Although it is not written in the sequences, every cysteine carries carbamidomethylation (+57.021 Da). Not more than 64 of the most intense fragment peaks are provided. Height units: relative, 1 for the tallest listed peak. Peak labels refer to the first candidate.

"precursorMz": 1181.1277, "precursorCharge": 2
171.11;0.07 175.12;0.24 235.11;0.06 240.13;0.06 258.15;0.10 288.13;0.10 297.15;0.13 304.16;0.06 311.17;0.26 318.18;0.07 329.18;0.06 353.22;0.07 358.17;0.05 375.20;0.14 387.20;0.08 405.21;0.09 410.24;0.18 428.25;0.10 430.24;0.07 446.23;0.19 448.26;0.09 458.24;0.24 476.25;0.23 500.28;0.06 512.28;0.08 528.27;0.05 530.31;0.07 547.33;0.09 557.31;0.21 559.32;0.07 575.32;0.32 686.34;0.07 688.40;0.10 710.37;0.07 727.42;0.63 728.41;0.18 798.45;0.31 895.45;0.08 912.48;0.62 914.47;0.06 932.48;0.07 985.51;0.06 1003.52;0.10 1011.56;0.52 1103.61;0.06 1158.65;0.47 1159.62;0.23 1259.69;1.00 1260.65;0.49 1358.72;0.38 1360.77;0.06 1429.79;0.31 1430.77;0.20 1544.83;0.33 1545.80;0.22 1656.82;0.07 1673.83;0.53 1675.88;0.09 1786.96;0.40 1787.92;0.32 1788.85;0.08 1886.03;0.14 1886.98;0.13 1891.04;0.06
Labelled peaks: 175.12 is y1, 304.16 is y2, 375.20 is y3, 446.23 is y4, 559.32 is y5, 727.42 is y7, 798.45 is y8, 912.48 is y9, 1011.56 is y10, 1158.65 is y11, 1259.69 is y12, 1358.72 is y13, 1429.79 is y14, 1544.83 is y15, 1673.83 is y16, 1786.96 is y17, 1886.03 is y18, 171.11 is b2, 318.18 is b3, 405.21 is b4, 476.25 is b5, 575.32 is b6, 688.40 is b7, 932.48 is b9, 1003.52 is b10, 358.17 is y3-NH3, 710.37 is y7-NH3, 1656.82 is y16-NH3, 387.20 is b4-H2O, 458.24 is b5-H2O, 557.31 is b6-H2O, 914.47 is b9-H2O, 985.51 is b10-H2O, 1545.80 is b15-H2O, 448.26 is a5, 235.11 is int(FS), 240.13 is int(APA), 258.15 is int(SAV), 353.22 is int(APAL)
Match: GLFSAVIEDAVTFVNAPALAAER - 99%
Modifications: none
Molecular formula: C107H169N27O33
Mass error: +1.4 ppm
Organism: Mycobacterium tuberculosis

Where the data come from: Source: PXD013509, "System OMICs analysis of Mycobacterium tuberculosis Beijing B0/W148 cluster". Sample origin: Mycobacterium tuberculosis. Recorded for this sample: material: cells; medium: Middlebrook 7H9 with OADC; extract: whole-cell lysate, in-gel trypsin digest. Proteins were proteolysed with trypsin. Acquired on Q Exactive.